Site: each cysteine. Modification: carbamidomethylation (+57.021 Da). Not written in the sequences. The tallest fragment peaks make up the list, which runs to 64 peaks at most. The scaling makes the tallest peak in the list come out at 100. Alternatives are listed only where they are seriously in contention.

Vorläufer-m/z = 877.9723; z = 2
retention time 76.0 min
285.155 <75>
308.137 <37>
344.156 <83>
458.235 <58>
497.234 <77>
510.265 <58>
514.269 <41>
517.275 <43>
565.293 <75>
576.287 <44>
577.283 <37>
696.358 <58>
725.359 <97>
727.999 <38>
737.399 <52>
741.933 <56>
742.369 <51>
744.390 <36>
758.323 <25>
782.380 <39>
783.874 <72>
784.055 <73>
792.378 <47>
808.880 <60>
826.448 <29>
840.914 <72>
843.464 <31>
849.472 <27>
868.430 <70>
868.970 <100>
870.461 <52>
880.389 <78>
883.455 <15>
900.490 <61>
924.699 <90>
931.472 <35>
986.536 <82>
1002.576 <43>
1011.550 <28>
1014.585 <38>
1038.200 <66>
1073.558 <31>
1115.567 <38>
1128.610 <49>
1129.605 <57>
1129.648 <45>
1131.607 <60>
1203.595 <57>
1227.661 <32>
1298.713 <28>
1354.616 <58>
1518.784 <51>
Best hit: QTNLGLDLGVLNNDLR (high, 98%)
Mods: none
Molecular formula: C74H127N23O26
Calculated monoisotopic mass: 1753.9323 Da
Mass error: -1.3 ppm
From protein: SusC-like TonB-dependent receptor (Fjoh_2020, A5FIC3)
Neutral mass: 1753.930 Da
Order not shown by the fragments: Q1-N3, L11-N12, N13-R16
Explained peaks: 285.155 int(NLG), 344.156 b3, 497.234 b5-NH3, 514.269 b5, 517.275 y4, 725.359 b7-NH3, 742.369 b7, 744.390 y6, 826.448 y7-NH3, 843.464 y7, 868.970 p-H2O^2, 883.455 y8-NH3, 900.490 y8, 1011.550 b10, 1128.610 y10, 1129.605 y10 isotope, 1298.713 y12

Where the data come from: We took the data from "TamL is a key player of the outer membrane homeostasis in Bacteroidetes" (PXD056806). Sample source (organism): Flavobacterium johnsoniae. Sample conditions: medium: CYE medium. Proteolysis was carried out with trypsin. Instrument used: timsTOF Pro.